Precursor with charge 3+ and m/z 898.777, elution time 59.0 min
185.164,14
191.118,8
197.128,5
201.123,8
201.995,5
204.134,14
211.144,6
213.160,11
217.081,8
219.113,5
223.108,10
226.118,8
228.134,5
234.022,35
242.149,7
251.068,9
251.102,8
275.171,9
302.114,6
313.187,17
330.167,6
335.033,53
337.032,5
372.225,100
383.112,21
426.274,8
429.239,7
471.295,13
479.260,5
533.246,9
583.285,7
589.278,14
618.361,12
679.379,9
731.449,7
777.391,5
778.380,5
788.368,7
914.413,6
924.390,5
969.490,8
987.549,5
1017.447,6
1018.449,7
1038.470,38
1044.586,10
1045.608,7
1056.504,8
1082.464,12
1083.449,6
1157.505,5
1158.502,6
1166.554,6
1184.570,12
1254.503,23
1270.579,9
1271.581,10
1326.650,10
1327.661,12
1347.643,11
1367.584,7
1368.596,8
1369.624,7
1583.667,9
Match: AFQSAVDHLSQYSSEGGAQLFVPAGK
Conf.: almost certain
PTMs: none | Theoretical neutral mass: 2693.3085 Da | Bond coverage: 13 of 25 | Measured neutral mass: 2693.309 Da | Order taken from the database: A1-F2, Q3-L9, S13-E15, G17-Q19, G25-K26
What each peak is: 204.13 -> y2, 275.17 -> y3, 372.23 -> y4, 471.30 -> y5, 618.36 -> y6, 731.45 -> y7, 987.55 -> y10, 1044.59 -> y11, 219.11 -> b2, 969.49 -> b9, 1056.50 -> b10, 1184.57 -> b11, 1347.64 -> b12, 1166.55 -> b11-H2O, 191.12 -> a2, 226.12 -> PAG internal, 313.19 -> AQL internal

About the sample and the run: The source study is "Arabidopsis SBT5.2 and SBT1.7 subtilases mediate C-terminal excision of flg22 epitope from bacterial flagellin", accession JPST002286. Sample conditions: organism: Arabidopsis thaliana; strain: Columbia; material: leaf apoplastic fluid; genotype: wild type; extract: Lys-C/trypsin digest. The proteins underwent trypsin digestion. Fragmentation: HCD; instrument: Q Exactive.